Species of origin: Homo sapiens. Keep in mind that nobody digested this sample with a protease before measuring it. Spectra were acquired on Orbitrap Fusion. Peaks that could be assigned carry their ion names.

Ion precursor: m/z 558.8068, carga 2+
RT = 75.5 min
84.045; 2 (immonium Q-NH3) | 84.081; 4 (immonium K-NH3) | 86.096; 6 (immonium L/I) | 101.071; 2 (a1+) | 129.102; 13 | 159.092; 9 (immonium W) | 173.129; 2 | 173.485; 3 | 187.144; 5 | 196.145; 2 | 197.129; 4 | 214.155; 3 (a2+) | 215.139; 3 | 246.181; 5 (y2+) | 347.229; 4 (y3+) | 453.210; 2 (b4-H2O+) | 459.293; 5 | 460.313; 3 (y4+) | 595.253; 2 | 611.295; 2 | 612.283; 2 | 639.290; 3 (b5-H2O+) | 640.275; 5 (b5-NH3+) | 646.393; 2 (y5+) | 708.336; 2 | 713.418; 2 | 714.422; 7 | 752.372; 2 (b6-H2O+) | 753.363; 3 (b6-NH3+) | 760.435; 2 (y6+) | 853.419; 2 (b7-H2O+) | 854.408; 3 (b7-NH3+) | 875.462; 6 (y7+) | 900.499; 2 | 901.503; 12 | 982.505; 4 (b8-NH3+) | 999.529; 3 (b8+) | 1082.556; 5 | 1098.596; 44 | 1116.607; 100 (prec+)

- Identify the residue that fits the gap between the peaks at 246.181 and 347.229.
  The residue mass of threonine (T) is 101.048, which matches the gap of 101.048.

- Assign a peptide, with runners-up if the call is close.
  QLDNWLTKV (99%)

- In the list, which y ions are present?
  y2, y3, y4, y5, y6 and y7.

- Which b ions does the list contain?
  b8.

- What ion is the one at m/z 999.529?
  m/z 999.529 = b8+; the first 8 residues (QLDNWLTK), charge 1+.

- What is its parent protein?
  AF4/FMR2 family member 1 (AFF1, P51825), residues 514 to 522.